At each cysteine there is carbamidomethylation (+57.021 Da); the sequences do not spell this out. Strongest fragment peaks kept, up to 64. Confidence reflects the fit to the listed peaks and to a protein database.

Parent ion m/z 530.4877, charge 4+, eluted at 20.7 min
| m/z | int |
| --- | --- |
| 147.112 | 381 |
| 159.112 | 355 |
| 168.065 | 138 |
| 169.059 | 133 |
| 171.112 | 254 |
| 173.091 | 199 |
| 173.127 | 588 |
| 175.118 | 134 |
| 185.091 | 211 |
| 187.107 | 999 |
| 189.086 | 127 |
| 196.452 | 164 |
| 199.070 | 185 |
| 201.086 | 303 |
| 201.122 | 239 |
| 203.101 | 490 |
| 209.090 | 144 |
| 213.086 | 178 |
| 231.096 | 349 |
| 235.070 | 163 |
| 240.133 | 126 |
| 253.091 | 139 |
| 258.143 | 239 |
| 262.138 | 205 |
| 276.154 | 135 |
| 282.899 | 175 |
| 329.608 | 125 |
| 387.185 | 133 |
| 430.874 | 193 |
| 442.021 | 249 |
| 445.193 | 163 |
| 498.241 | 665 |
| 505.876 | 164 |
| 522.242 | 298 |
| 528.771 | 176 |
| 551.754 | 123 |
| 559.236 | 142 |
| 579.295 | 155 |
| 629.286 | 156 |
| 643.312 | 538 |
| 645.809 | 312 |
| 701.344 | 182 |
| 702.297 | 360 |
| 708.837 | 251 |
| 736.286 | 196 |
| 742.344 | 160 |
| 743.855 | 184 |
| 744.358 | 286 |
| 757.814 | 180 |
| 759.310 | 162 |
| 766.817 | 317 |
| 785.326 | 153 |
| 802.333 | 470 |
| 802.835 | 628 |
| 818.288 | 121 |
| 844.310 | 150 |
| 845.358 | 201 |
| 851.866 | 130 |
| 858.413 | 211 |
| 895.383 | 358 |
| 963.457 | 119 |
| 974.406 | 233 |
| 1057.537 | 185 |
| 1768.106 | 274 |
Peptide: VTESVAEGEDKETDSHEEK
Estimated confidence: 99%
Monoisotopic mass: 2117.9237 Da; Mass error: -0.9 ppm; Explained intensity: 34%; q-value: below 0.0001
Fragment annotation:
mz,ion
147.112,y1
276.154,y2
203.101,y3++
629.286,y5
845.358,y7
974.406,y8
551.754,y9++
702.297,y12++
766.817,y13++
802.333,y14++
851.866,y15++
895.383,y16++
201.122,b2
258.143,y2-H2O
387.185,y3-H2O
757.814,y13-H2O++
173.127,a2
802.835,y14++ 13C

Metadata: Derived from Sparus aurata. The sample: material: skin mucus; treatment: hypoxia. Digestion of the proteins employed trypsin. Source instrument: Q Exactive.